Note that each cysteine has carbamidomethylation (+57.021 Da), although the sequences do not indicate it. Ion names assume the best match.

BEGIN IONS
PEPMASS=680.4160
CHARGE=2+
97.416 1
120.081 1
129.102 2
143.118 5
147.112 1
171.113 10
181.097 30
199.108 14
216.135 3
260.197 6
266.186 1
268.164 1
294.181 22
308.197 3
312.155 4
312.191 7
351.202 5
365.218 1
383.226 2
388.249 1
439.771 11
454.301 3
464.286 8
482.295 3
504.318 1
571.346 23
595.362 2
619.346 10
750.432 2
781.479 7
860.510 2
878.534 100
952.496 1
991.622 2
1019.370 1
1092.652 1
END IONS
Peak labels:
147.11,y1
260.20,y2
571.35,y5
781.48,y7
878.53,y8
439.77,y8 2+
991.62,y9
595.36,y11 2+
171.11,b2
268.16,b3
482.30,b5
129.10,y1-H2O
351.20,b4-H2O
464.29,b5-H2O
143.12,a2
454.30,a5
181.10,int. PT-H2O
199.11,int. PT
294.18,int. PTL-H2O
308.20,int. LPP
312.16,int. PVD
312.19,int. PTL
383.23,int. APTL
504.32,int. PPIPV
619.35,int. PPIPVD
Possible peptides:
- VAPTLPPIPVDLK (almost certain)
Mods: none
Chemical formula: C65H110N14O17
Monoisotopic mass: 1358.8173 Da
Mass error: +0.1 ppm
Explained intensity: 95%
Bonds covered: 8 of 12
Source protein: Uncharacterized protein (NVIE_004690, A0A060HH37)
Observed mass: 1358.817 Da
Stretches of unproven order: V1-A2, P7-I8, P9-D11

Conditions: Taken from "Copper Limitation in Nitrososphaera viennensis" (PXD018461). The sample was obtained from Nitrososphaera viennensis EN76. Digest: trypsin. Measured on Q Exactive Plus. Processing: isotope clusters collapsed and converted to charge 1; other peaks left as measured.